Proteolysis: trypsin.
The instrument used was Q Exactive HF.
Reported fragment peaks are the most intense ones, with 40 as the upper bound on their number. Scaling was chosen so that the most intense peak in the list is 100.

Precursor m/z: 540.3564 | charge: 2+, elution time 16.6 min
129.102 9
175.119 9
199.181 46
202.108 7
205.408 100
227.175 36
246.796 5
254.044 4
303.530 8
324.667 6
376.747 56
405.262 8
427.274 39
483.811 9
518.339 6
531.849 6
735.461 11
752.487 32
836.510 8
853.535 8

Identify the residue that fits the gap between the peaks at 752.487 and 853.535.
Gap of 101.048 observed, consistent with residue mass 101.048 for threonine (T).

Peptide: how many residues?
9 residues in total.

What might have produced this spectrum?
1. ILTPVKRPR | 98%

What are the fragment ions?
175.119 is y1, 199.181 is a2, 227.175 is b2, 376.747 is y6++, 427.274 is y7++, 483.811 is y8++, 531.849 is precursor-NH3++, 735.461 is y6-NH3, 752.487 is y6, 836.510 is y7-NH3, 853.535 is y7